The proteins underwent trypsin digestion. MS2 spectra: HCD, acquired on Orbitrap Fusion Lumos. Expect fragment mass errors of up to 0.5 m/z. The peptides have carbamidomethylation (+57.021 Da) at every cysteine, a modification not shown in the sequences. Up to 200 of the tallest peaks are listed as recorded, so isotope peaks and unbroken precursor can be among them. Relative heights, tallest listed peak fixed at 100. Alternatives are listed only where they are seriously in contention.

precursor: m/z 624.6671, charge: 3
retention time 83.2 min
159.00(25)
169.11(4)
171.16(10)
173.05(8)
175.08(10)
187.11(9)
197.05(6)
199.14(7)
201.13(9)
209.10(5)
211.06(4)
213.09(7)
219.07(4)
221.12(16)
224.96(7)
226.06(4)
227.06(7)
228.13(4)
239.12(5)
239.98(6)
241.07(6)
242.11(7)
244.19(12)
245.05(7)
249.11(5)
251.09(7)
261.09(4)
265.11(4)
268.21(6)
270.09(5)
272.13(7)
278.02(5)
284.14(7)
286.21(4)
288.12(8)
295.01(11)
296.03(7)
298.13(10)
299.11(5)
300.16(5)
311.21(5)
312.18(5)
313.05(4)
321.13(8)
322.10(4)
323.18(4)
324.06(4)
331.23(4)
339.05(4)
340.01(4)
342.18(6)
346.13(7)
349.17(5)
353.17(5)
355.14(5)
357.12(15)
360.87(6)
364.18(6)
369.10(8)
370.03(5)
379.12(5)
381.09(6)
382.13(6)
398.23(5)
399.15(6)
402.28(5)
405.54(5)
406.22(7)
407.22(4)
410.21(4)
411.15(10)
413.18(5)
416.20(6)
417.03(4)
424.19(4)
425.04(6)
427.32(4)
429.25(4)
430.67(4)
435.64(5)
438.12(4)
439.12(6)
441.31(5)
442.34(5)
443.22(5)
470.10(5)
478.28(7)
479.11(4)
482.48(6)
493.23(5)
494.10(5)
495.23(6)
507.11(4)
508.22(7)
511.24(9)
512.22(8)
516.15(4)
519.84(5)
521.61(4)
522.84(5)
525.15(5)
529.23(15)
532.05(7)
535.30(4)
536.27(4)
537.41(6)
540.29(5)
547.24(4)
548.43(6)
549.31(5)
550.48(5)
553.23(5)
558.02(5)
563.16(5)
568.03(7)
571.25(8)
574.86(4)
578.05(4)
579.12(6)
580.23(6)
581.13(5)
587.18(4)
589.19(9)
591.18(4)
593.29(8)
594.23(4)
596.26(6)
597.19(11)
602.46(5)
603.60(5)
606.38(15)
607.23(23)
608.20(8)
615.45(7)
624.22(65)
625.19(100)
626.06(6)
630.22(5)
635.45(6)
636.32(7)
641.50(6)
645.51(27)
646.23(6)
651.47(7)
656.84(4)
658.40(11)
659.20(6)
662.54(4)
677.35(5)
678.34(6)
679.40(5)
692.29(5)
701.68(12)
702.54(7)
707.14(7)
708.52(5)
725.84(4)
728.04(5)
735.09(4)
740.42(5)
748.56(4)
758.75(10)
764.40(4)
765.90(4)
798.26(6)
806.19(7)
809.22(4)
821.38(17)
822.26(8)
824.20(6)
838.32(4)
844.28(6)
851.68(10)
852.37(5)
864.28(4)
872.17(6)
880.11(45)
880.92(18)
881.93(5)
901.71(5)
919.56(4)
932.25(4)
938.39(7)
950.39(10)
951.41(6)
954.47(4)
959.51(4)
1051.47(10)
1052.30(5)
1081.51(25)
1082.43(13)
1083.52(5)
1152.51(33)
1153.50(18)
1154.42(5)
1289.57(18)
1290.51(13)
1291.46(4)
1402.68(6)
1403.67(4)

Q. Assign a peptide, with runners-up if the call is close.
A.
  IGWIIHAMEYELQIR - very strong

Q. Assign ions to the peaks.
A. 159.00 (immonium W) | 175.08 (y1) | 288.12 (y2) | 357.12 (b3) | 398.23 (y3-H2O) | 416.20 (y3) | 529.23 (y4) | 645.51 (y10++) | 658.40 (y5) | 821.38 (y6) | 822.26 (y6 isotope) | 880.11 (y14++) | 950.39 (y7) | 951.41 (y7 isotope) | 1051.47 (b9) | 1052.30 (b9 isotope) | 1081.51 (y8) | 1082.43 (y8 isotope) | 1152.51 (y9) | 1153.50 (y9 isotope) | 1289.57 (y10) | 1290.51 (y10 isotope) | 1402.68 (y11) | 1403.67 (y11 isotope)

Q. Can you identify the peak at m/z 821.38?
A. Peak at m/z 821.38, assigned y6: the last 6 residues (YELQIR), charge 1+.